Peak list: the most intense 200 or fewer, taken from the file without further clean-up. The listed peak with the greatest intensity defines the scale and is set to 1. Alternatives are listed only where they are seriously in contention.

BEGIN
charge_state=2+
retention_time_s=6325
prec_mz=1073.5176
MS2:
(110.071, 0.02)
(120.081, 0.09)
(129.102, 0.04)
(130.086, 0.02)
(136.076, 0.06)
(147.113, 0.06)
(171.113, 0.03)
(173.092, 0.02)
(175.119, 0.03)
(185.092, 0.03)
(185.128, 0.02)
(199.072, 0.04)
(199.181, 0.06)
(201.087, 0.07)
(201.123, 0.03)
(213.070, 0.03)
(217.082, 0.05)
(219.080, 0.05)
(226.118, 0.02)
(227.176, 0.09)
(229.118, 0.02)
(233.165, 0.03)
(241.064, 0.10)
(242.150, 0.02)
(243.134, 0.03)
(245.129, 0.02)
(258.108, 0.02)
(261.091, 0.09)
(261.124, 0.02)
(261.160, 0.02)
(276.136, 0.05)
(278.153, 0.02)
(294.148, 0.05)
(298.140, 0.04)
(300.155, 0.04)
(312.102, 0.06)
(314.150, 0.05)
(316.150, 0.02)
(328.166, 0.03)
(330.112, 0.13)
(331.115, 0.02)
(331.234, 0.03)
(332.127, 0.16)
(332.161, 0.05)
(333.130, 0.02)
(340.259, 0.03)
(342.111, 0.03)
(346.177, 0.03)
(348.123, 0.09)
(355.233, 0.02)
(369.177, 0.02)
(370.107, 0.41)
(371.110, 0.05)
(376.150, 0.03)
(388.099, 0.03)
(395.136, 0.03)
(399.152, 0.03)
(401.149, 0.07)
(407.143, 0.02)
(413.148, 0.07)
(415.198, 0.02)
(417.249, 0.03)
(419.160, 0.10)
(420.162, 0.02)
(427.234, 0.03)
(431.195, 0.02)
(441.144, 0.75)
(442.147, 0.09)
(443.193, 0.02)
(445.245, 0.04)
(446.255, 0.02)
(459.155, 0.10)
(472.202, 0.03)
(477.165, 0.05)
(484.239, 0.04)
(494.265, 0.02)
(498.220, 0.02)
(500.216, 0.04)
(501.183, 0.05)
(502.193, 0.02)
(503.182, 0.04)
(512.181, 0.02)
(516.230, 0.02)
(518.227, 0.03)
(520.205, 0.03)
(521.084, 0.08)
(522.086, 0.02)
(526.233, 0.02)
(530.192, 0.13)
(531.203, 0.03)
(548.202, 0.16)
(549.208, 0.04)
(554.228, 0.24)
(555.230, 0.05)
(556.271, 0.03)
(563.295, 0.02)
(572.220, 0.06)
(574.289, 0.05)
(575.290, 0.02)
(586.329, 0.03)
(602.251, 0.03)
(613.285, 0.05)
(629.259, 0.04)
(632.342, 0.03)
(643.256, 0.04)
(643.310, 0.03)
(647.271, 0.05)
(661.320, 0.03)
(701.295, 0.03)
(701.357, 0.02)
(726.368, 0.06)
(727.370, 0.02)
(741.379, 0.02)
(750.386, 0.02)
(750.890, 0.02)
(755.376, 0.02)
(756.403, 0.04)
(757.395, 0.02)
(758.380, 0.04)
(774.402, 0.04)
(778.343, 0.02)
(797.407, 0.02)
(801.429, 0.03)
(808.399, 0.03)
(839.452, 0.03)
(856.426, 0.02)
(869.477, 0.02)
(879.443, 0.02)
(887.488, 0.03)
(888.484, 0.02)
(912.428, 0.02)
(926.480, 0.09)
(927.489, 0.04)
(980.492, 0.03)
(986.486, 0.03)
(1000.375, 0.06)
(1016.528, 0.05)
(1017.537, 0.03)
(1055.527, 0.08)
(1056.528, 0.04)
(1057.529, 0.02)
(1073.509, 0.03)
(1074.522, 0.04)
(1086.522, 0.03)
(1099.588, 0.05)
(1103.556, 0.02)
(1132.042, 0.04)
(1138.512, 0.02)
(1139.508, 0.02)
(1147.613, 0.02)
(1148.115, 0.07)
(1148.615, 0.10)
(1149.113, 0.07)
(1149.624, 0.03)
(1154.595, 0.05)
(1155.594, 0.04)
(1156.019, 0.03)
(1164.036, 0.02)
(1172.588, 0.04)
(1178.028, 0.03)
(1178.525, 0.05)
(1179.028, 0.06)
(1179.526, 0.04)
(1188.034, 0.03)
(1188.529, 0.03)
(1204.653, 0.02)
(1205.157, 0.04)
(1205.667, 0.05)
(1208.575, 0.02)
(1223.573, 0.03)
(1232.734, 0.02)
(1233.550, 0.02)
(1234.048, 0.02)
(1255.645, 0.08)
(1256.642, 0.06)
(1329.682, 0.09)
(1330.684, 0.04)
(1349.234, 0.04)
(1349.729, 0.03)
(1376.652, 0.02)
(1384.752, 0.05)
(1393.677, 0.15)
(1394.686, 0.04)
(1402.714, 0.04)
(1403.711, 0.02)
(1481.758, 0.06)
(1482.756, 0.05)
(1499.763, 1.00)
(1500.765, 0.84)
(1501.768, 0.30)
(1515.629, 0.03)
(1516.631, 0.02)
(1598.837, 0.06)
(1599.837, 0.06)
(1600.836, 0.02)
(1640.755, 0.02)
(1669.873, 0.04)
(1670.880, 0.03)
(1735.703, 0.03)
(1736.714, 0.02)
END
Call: ESMEAVPFTVESLLESSYK
Confidence: 99%
Elemental formula: C95H148N20O34S; Intensity explained: 45%; Bond coverage: 15 of 18; Protein match: Eukaryotic translation initiation factor 2-alpha kinase 3 (Eif2ak3, Q9Z2B5); Protein positions: 165-183; Order not shown by the fragments: E1-S2, S16-Y18
Matched peaks: F immonium 120.081; y1-H2O 129.102; y1-NH3 130.086; Y immonium 136.076; y1 147.113; b2-H2O 199.072; b2 217.082; internal-VES-H2O 298.140; internal-EAV 300.155; internal-VES 316.150; internal-PFT-H2O 328.166; b3-H2O 330.112; b3-H2O M+1 331.115; internal-MEA 332.127; internal-MEA M+1 333.130; internal-PFT 346.177; b3 348.123; internal-SMEA 419.160; internal-SMEA M+1 420.162; internal-MEAV 431.195; internal-VPFT 445.245; b4-H2O 459.155; b4 477.165; y4 484.239; a5 520.205; b5-H2O 530.192; b5 548.202; b5 M+1 549.208; internal-PFTVE 574.289; internal-PFTVE M+1 575.290; y5 613.285; b6-H2O 629.259; b6 647.271; internal-PFTVES 661.320; y6 726.368; y6 M+1 727.370; y13-H2O^2 741.379; y13^2 750.386; y13^2 M+1 750.890; y7 839.452; y8 926.480; y8 M+1 927.489; y9 1055.527; y9 M+1 1056.528; y9 M+2 1057.529; y10 1154.595; y10 M+1 1155.594; y11 1255.645; y11 M+1 1256.642; y12 1402.714; y12 M+1 1403.711; y13-H2O 1481.758; y13-H2O M+1 1482.756; y13 1499.763; y13 M+1 1500.765; y13 M+2 1501.768; y14 1598.837; y14 M+1 1599.837; y14 M+2 1600.836; y15 1669.873; y15 M+1 1670.880

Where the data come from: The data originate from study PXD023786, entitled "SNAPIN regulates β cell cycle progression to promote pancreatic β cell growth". Source species: Mus musculus. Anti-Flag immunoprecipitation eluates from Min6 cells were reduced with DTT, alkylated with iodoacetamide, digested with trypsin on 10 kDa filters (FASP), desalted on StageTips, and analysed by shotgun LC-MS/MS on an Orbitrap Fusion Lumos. Conditions of this sample: strain: Min6; material: pancreatic beta cell line cells; treatment: anti-Flag pull-down; extract: Flag immunoprecipitation eluate. The proteins were cleaved with trypsin. Fragmentation: HCD; instrument: Orbitrap Fusion Lumos.